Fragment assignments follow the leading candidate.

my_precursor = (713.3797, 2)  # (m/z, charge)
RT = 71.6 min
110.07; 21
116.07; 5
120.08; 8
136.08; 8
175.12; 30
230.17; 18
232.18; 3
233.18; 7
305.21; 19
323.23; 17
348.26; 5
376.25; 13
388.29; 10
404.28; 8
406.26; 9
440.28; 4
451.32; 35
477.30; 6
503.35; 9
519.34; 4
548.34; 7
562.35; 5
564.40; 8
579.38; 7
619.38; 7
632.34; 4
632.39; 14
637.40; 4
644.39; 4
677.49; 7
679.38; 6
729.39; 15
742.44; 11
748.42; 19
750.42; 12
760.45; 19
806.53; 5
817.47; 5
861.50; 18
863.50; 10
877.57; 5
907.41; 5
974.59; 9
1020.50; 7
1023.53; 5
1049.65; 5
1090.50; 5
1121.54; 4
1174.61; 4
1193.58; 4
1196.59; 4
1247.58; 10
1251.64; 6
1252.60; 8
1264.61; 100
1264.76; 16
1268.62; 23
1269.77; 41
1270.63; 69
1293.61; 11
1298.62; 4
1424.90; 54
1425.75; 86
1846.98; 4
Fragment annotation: y(1) +R = 175.12 | y(7) = 907.41 | y(8) +L = 1020.50 | b(1) +(+304.21)-T = 406.26 | b(2) +L = 519.34 | b(3) +C(+57.02) = 679.38 | b(4) +A = 750.42 | b(5) +L = 863.50 | b(6) +C(+57.02) = 1023.53 | b(8) +ID = 1251.64 | parent = 1425.75 | cleaved tag = 305.21
Sequence: (+304.21)-TLC(+57.02)ALC(+57.02)IDR
P(correct): 90%
Modified residues: a TMTpro tag on the N-terminus, carbamidomethylation on C3 and carbamidomethylation on C6
Error: +0.6 ppm
Intensity explained: 22%
Protein: Prosaposin receptor GPR37 (Gpr37, Q9QYC6)
Species: Rattus norvegicus
Peptide ends: one end was not made by the enzyme
Residues the ladder does not order: I7-D8

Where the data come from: Sample origin: Rattus norvegicus. Sample conditions: material: hippocampus; time: young adult (8 weeks old at start); tmt mix: ethanol gavage and water gavage rats; fraction: 6. Proteolytic enzyme: trypsin. The instrument was Q Exactive HF.